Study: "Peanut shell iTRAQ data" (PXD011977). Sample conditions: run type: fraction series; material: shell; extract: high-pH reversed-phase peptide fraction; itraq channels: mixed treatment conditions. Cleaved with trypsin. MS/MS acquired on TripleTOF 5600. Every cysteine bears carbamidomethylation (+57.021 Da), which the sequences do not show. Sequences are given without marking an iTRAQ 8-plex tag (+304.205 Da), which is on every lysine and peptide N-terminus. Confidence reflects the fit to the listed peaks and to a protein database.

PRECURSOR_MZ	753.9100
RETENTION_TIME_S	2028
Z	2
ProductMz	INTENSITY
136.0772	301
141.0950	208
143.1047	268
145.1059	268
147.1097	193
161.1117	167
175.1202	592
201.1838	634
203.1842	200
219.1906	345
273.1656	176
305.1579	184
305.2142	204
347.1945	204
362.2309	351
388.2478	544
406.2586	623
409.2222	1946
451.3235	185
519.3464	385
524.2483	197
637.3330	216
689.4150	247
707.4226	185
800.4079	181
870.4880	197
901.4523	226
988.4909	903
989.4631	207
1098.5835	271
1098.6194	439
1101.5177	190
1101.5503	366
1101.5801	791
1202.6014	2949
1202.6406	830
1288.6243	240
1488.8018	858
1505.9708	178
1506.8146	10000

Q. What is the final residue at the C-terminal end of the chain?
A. R, that is, arginine.

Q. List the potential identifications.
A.
1. TISTYIDSFR, 99%

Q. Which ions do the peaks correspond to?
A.
136.0772	Y immonium
175.1202	y1
305.1579	y2-NH3
305.2142	cleaved tag
406.2586	b1
409.2222	y3
519.3464	b2
524.2483	y4
637.3330	y5
689.4150	b4-H2O
707.4226	b4
800.4079	y6
870.4880	b5
901.4523	y7
988.4909	y8
1098.5835	b7
1101.5503	y9
1506.8146	p

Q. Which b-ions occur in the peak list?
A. b1, b2, b4, b5 and b7.

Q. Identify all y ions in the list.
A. y1, y3, y4, y5, y6, y7, y8 and y9.

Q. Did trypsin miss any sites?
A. No, none.